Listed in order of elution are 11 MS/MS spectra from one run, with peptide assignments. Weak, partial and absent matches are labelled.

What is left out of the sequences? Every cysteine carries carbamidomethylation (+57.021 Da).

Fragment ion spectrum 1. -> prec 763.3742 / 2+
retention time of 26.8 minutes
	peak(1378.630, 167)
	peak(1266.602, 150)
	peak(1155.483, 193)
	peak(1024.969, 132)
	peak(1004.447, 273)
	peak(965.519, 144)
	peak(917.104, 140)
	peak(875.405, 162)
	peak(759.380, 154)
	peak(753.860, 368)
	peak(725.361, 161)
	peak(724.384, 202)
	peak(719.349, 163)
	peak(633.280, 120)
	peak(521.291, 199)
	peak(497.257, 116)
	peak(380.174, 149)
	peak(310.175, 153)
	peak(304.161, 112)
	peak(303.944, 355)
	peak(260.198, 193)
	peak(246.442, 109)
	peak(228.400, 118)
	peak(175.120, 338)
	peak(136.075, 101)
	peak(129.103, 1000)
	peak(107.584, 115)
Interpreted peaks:
  175.120 y1 +R
  304.161 y2 +E
  633.280 y5 +EAE
  875.405 y7 +LE
  1004.447 y8 +E
  521.291 b4
  753.860 prec-H2O 2+
Interpretation: RVQHELEEAEER isolated at M+1 (confidence 0.90)
Elemental formula: C62H101N21O24
Monoisotopic mass: 1523.7328 Da
Explained intensity: 28%
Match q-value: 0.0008

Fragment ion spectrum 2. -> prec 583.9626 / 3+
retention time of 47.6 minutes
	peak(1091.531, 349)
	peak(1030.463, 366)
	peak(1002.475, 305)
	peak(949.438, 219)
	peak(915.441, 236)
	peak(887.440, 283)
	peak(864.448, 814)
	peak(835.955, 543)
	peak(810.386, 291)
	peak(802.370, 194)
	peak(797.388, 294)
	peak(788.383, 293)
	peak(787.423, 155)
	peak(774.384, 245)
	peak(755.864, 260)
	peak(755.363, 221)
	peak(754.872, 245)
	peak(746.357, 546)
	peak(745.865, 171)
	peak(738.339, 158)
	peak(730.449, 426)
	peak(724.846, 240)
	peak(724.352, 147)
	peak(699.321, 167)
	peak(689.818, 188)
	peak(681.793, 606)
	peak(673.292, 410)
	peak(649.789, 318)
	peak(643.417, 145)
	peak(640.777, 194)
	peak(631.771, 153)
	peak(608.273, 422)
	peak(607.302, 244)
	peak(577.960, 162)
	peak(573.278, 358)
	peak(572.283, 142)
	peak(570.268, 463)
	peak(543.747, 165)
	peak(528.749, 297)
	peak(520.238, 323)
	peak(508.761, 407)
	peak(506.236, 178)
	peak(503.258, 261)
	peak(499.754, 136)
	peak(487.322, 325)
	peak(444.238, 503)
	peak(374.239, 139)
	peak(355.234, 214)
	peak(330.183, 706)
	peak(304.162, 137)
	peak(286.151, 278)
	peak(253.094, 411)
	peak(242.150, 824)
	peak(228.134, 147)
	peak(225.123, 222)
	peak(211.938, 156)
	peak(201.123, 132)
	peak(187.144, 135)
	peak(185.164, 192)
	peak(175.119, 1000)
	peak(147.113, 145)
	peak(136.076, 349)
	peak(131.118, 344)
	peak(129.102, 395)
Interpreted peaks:
  175.119 y1 +R
  304.162 y2 +E
  503.258 y4 +AQ
  330.183 y5 2+ +R
  774.384 y6 +D
  444.238 y7 2+ +L
  508.761 y8 2+ +E
  573.278 y9 2+ +E
  754.872 y12 2+ +LVE[Cation:Na]
  242.150 b2 +IQ
  355.234 b3 +L
  1091.531 b9
  788.383 b13 2+
  286.151 y2-H2O
  499.754 y8-H2O 2+
  689.818 y11-NH3 2+
  745.865 y12-H2O 2+
  746.357 y12-NH3 2+
  810.386 y13-NH3 2+
  225.123 b2-NH3
  577.960 prec-H2O 3+
Interpretation: IQLVEEELDRAQER + a sodium ion in place of a proton (+21.982 Da) (site open) (confidence 0.90)

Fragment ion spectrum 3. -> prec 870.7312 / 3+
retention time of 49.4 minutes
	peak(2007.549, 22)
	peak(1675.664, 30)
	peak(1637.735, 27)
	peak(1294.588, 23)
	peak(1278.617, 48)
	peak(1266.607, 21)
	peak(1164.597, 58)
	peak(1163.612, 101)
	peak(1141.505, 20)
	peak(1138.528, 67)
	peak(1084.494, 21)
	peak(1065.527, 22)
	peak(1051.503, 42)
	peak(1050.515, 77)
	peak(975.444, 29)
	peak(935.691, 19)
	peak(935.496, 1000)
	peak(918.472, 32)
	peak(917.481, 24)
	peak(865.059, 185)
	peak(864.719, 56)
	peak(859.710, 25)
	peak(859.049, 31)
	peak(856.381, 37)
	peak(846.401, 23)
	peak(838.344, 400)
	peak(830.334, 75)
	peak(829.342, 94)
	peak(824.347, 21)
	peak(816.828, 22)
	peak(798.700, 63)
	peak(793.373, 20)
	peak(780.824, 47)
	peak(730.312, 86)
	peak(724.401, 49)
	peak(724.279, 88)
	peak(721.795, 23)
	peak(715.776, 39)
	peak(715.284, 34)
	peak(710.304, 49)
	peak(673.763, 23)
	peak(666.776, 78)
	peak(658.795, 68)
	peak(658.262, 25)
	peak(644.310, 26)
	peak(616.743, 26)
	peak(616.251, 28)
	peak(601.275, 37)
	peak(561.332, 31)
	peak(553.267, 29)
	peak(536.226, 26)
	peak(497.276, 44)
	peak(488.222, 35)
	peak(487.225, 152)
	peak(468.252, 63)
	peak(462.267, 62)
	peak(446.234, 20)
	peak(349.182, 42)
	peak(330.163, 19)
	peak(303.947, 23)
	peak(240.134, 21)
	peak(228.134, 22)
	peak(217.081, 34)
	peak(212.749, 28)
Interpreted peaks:
  349.182 y3 +SSR
  462.267 y4 +L
  561.332 y5 +V
  724.401 y6 +Y
  935.496 y8 +PN
  468.252 y8 2+
  1050.515 y9 +D
  1163.612 y10 +L
  1278.617 y11 +D
  798.700 y21 3+
  217.081 b2 +TD
  330.163 b3 +L
  710.304 b6 +NHE
  824.347 b7 +N
  1065.527 b9 +LK
  666.776 b12 2+ +GGD[Cation:Ca]
  724.279 b13 2+ +D
  780.824 b14 2+ +L
  1675.664 b15 +D
  838.344 b15 2+
  917.481 y8-H2O
  918.472 y8-NH3
  553.267 b10-NH3 2+
  658.262 b12-NH3 2+
  715.284 b13-H2O 2+
  715.776 b13-NH3 2+
  829.342 b15-H2O 2+
  864.719 prec-H2O 3+
  865.059 prec-NH3 3+
  228.134 int LN
Interpretation: TDLNHENLKGGDDLDPNYVLSSR and a calcium ion in place of two protons (+37.947 Da), position not fixed by the fragments (confidence 0.90)

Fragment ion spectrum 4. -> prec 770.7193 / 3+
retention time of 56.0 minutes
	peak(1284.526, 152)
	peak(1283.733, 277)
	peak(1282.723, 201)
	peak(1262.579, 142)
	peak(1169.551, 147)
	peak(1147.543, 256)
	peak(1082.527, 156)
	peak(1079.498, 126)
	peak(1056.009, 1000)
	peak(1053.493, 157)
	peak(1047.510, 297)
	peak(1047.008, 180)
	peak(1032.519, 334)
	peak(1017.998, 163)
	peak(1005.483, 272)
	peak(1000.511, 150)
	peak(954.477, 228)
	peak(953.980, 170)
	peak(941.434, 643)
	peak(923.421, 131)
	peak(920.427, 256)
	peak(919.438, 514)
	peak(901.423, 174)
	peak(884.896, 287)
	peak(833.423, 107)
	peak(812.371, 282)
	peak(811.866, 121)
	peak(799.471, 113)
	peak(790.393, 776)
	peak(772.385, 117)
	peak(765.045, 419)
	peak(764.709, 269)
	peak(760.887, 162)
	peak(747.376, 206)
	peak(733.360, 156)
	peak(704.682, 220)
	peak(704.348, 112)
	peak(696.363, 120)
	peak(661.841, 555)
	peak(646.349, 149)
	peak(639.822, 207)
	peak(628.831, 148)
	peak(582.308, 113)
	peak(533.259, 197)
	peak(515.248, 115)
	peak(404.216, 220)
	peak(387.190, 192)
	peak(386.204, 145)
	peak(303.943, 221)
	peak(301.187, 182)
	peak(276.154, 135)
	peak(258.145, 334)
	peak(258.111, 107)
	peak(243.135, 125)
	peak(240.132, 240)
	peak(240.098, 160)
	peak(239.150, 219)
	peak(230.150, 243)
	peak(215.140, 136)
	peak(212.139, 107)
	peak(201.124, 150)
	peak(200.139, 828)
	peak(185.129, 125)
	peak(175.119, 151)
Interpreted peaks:
  276.154 y2 +EK
  404.216 y3 +Q
  533.259 y4 +E
  646.349 y5 +L
  733.360 y6 +S
  790.393 y7 +G
  919.438 y8 +E
  1032.519 y9 +L
  1147.543 y10 +D
  1262.579 y11 +D
  884.896 y15 2+
  941.434 y16 2+ +L
  1005.483 y17 2+ +K
  1056.009 y18 2+ +T
  200.139 b2 +AK
  301.187 b3 +T
  582.308 b10 2+
  639.822 b11 2+ +D
  696.363 b12 2+ +L
  760.887 b13 2+ +E
  953.980 b17 2+
  1017.998 b18 2+ +Q
  1082.527 b19 2+ +E
  258.145 y2-H2O
  386.204 y3-H2O
  387.190 y3-NH3
  515.248 y4-H2O
  772.385 y7-H2O
  901.423 y8-H2O
  1047.008 y18-H2O 2+
  1047.510 y18-NH3 2+
  764.709 prec-H2O 3+
  765.045 prec-NH3 3+
  201.124 int SL
  212.139 int KT-H2O
  215.140 int LE-CO
  230.150 int KT
  240.098 int EQ-H2O
  243.135 int LE
  258.111 int EQ
  954.477 b17 2+ iso1
Interpretation: AKTKLEQQVDDLEGSLEQEK + a sodium ion in place of a proton (+21.982 Da) (site open) (confidence 0.90)

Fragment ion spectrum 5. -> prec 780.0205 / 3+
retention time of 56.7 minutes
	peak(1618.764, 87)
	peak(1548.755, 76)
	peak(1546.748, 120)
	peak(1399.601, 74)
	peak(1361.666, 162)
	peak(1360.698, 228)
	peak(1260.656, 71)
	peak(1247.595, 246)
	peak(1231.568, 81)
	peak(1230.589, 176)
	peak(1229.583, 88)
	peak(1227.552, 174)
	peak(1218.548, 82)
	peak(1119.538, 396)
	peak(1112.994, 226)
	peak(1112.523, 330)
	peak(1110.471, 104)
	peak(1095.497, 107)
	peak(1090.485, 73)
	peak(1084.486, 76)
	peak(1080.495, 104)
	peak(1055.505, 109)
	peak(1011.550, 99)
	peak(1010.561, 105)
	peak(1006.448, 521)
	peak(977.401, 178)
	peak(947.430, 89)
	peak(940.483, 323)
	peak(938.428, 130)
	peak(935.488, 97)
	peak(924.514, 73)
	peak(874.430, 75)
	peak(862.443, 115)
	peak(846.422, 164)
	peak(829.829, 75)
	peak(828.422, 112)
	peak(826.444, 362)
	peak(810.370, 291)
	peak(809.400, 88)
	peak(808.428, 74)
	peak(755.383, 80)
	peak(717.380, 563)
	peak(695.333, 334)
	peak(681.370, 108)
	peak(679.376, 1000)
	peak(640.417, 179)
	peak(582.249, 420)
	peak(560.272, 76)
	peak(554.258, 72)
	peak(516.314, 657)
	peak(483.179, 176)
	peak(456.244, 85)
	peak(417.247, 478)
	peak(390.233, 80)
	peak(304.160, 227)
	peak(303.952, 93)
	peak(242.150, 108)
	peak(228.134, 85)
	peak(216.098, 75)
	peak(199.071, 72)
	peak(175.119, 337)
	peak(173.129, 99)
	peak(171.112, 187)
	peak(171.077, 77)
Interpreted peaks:
  390.233 y3 +KDK
  717.380 y6 +PTE
  846.422 y7 +E
  1006.448 y8 +C
  1119.538 y9 +I
  560.272 y9 2+
  1247.595 y10 +Q
  1360.698 y11 +L
  1546.748 y12 +W
  809.400 y13 2+ +A
  947.430 y15 2+ +EM[Oxidation]
  171.112 b2 +IG
  228.134 b3 +G
  977.401 b9
  1090.485 b10 +L
  1218.548 b11 +Q
  828.422 y7-H2O
  1229.583 y10-H2O
  938.428 y15-H2O 2+
  456.244 int PTEK
  1230.589 y10-H2O iso1
Interpretation: IGGSEEM[Oxidation]AWLQICEPTEKDK isolated at M+1 (confidence 0.85); else something else (confidence 0.15)
Elemental formula: C99H157N25O36S2
Monoisotopic mass: 2336.0664 Da
Explained intensity: 32%
Another precursor seems to contribute: TDEHVIDQGDDGDNFYVIER/3 at m/z 779.68, with y1 175.119, y2 304.160, y3 417.247, y4 516.314, b5 582.249, y5 679.376, b6 695.333, y6 826.444, y7 940.483, b10 1110.471

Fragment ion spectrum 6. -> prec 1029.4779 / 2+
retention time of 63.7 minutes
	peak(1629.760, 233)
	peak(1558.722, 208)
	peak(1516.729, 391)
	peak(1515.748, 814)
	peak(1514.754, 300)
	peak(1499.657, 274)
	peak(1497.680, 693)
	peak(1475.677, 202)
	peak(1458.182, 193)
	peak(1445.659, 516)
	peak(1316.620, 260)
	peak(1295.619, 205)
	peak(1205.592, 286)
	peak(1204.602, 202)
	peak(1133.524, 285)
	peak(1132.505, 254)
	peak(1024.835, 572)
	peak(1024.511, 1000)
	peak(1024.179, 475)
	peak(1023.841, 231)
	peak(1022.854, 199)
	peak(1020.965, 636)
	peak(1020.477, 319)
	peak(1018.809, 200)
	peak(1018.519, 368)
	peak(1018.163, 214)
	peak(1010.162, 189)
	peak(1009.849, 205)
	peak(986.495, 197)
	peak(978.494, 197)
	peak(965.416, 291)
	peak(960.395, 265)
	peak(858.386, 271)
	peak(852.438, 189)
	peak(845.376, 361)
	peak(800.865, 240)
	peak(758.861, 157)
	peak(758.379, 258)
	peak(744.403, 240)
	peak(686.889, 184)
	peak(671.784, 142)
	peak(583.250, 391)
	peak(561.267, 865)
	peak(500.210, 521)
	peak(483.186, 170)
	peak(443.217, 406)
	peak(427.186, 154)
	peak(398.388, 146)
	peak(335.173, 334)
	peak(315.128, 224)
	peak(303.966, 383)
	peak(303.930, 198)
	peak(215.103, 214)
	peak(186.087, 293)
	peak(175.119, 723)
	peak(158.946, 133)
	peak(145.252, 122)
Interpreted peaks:
  335.173 y3 +MGK
  561.267 y5 +PE
  1132.505 y9
  1316.620 y11 +AL
  1445.659 y12 +E
  1558.722 y13 +I
  1629.760 y14 +A
  186.087 b2 +NA
  315.128 b3 +E
  500.210 b5 +NA
  1205.592 b11
  1497.680 b13 +YE
  483.186 b5-NH3
  1020.477 prec-H2O 2+
  1020.965 prec-NH3 2+
Interpretation: NAENAIEALKEYEPEMGK plus a sodium ion in place of a proton (+21.982 Da), site not determined (confidence 0.90)

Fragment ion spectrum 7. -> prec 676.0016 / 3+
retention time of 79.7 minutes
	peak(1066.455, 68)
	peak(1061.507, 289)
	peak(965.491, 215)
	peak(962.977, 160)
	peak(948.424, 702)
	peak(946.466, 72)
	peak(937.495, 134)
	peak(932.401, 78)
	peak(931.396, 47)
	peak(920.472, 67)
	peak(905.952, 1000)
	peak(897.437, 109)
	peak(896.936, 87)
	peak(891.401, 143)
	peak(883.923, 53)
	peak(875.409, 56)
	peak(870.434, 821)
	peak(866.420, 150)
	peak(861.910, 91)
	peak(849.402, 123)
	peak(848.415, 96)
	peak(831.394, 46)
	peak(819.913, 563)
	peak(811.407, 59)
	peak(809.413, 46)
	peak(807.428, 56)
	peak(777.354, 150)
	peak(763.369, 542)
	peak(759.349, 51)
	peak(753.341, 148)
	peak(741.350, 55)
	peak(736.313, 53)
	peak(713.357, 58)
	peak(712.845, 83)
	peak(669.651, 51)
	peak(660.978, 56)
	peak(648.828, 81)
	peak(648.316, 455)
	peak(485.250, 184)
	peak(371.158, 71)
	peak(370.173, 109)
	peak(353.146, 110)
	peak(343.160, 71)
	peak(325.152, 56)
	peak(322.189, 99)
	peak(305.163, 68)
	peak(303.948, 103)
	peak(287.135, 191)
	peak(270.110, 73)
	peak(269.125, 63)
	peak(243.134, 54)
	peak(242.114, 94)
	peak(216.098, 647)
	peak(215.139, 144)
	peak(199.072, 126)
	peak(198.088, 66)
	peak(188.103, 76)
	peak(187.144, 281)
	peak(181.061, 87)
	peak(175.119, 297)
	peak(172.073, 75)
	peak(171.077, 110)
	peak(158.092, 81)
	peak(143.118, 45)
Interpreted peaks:
  175.119 y1 +R
  322.189 y2 +F
  485.250 y3 +Y
  648.316 y4 +Y
  777.354 y5 +E
  891.401 y6 +N
  948.424 y7 +G
  1061.507 y8 +I
  712.845 y11 2+ +E[Cation:Na]LV
  763.369 y12 2+ +T
  819.913 y13 2+ +I
  870.434 y14 2+ +T
  905.952 y15 2+ +A
  962.977 y16 2+ +N
  216.098 b2 +TN
  287.135 b3 +A
  753.341 b7
  866.420 b8 +L
  965.491 b9 +V
  158.092 y1-NH3
  305.163 y2-NH3
  759.349 y5-H2O
  931.396 y7-NH3
  811.407 y13-NH3 2+
  861.910 y14-NH3 2+
  896.936 y15-H2O 2+
  897.437 y15-NH3 2+
  198.088 b2-H2O
  199.072 b2-NH3
  269.125 b3-H2O
  270.110 b3-NH3
  370.173 b4-H2O
  371.158 b4-NH3
  736.313 b7-NH3
  848.415 b8-H2O
  849.402 b8-NH3
  188.103 a2
  937.495 a9
  172.073 int GN
  187.144 int TI-CO
  215.139 int TI
Interpretation: TNATITELVIGNEYYFR + a sodium ion in place of a proton (+21.982 Da) (site open) (confidence 0.90)

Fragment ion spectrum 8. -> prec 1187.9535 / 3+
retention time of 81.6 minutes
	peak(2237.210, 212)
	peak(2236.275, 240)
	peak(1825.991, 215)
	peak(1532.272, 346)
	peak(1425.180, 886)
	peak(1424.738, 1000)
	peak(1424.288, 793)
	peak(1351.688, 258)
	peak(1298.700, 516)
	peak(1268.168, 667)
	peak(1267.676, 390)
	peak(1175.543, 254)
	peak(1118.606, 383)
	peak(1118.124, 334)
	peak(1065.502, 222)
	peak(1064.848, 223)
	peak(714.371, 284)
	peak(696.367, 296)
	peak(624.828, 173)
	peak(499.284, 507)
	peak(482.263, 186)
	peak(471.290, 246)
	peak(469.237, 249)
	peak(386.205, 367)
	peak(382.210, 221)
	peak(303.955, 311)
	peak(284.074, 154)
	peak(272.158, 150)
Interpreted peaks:
  1298.700 y11
  1825.991 y16
  1118.606 y20 2+
  1268.168 y23 2+ +PSD
  1424.738 y26 2+ +PSE
  1532.272 y28 2+ +SQ
  272.158 b3 +TAV
  386.205 b4 +N
  499.284 b5 +I
  714.371 b7 +SQ
  482.263 b5-NH3
  696.367 b7-H2O
  471.290 a5
Interpretation: TAVNISQPSEPSDPVTILAEN[Deamidated]VPPRIELSVEMK (confidence 0.75); else something else (confidence 0.25)

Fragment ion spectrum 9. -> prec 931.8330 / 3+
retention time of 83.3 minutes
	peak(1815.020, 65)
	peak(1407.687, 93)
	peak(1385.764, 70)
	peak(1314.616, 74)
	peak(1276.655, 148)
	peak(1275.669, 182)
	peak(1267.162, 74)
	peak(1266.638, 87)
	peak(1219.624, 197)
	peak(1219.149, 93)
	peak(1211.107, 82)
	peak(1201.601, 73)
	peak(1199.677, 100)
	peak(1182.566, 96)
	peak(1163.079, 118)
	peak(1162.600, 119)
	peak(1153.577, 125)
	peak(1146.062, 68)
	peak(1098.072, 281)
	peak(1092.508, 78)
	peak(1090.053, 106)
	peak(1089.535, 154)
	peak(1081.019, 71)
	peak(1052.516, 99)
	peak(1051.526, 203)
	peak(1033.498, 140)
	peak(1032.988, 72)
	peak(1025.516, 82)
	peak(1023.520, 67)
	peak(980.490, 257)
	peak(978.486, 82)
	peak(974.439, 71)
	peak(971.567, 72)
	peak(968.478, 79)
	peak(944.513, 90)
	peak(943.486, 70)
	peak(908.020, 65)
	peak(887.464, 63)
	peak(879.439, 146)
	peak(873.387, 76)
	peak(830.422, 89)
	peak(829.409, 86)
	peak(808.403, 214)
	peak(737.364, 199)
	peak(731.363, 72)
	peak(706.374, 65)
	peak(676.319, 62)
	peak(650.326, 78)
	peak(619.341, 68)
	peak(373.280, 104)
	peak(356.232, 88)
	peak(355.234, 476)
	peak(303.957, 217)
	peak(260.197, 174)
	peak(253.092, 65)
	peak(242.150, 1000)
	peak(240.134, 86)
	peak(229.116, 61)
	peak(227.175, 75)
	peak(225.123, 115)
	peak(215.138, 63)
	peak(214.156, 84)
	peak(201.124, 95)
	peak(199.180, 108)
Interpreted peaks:
  260.197 y2 +IK
  373.280 y3 +L
  971.567 y8
  1199.677 y10 +DL
  1276.655 y21 2+
  242.150 b2 +LQ
  355.234 b3 +L
  1211.107 b20 2+
  225.123 b2-NH3
  1146.062 b19-NH3 2+
  214.156 a2
Interpretation: LQLLEPFDKWDGKDLEDLQILIK with an aluminium ion in place of three protons (+23.958 Da) (unlocalised) (confidence 0.40); else something else (confidence 0.60)

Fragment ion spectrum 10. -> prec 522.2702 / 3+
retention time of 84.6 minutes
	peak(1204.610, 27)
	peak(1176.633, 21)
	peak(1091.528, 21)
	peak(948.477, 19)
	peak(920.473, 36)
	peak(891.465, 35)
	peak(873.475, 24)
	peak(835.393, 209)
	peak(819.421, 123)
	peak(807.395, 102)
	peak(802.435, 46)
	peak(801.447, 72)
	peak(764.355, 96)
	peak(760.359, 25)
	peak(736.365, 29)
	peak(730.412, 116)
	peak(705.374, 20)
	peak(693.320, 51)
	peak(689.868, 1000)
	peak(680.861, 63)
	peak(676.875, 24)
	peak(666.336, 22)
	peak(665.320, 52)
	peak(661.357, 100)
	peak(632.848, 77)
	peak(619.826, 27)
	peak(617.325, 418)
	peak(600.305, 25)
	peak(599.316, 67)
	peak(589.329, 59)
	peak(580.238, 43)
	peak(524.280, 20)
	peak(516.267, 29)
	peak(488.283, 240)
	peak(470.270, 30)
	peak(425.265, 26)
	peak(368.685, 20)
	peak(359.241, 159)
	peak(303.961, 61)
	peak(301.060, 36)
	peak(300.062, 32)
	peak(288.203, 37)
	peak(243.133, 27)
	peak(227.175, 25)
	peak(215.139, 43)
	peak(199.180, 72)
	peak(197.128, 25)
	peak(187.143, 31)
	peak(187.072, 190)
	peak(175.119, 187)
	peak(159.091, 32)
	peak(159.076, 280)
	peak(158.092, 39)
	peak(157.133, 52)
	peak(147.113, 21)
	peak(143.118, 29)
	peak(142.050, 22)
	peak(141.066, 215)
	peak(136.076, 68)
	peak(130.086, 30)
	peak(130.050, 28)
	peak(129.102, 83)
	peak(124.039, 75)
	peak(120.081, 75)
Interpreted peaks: none made
Interpretation: no confident match

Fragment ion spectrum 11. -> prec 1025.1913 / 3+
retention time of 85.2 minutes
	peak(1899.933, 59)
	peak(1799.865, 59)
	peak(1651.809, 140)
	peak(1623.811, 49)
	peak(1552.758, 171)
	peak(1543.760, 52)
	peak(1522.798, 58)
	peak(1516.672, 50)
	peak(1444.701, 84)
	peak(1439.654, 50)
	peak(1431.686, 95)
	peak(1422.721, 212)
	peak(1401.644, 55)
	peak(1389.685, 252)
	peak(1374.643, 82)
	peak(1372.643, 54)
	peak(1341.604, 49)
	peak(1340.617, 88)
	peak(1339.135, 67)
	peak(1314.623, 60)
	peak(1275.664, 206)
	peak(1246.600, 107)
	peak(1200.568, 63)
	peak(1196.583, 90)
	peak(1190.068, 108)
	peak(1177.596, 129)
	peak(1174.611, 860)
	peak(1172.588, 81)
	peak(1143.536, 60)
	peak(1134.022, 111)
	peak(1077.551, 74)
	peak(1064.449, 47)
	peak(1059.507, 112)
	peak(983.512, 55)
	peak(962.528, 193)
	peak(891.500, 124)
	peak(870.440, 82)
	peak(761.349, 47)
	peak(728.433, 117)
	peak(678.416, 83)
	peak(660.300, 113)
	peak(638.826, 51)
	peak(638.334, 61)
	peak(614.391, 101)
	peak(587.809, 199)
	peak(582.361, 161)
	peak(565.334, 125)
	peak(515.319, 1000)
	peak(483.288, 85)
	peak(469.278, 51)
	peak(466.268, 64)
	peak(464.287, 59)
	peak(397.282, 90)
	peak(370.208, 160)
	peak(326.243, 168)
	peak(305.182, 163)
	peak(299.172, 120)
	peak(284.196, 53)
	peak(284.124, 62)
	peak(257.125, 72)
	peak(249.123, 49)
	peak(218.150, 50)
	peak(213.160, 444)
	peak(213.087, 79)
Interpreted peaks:
  218.150 y2 +AK
  305.182 y3 +S
  515.319 y5 +PL
  614.391 y6 +V
  728.433 y7 +N
  891.500 y8 +Y
  962.528 y9 +A
  1077.551 y10 +D
  1174.611 y11 +P
  587.809 y11 2+
  1275.664 y12 +T
  638.334 y12 2+
  1422.721 y13 +F
  1190.068 y21 2+
  1246.600 y22 2+ +L
  1339.135 y24 2+ +NA
  1374.643 y25 2+ +A
  213.160 b2 +LV
  326.243 b3 +I
  397.282 b4 +A
  582.361 b6 +NA
  1389.685 b13
  1552.758 b14 +Y
  1651.809 b15 +V
  1899.933 b17 +FT
  565.334 b6-NH3
  678.416 b7-NH3
  1372.643 b13-NH3
  213.087 int PD
  249.123 int FT
  257.125 int ANA
  284.124 int PDA
  284.196 int VIA
  299.172 int IAN
  370.208 int IANA
  660.300 int PDAYNV
Interpretation: LVIANALIEDEGEYVFTPDAYNVPLSAK and a sodium ion in place of a proton (+21.982 Da), position not fixed by the fragments (confidence 0.90)

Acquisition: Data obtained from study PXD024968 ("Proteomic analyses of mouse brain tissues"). organism=Mus musculus. The study examines brain proteome changes in a creatine transporter (Slc6a8) knockout mouse model of creatine transporter deficiency and the effect of intranasal dodecyl creatine ester treatment. Label-free proteomics was done on cortex, hippocampus, cerebellum, brain stem and muscle from wild-type, vehicle-treated knockout and treated knockout mice (8 per group). This run set holds vehicle-treated knockout and wild-type mice. Proteins were digested with trypsin. For these measurements the instrument was Q Exactive HF and fragmentation was done by HCD.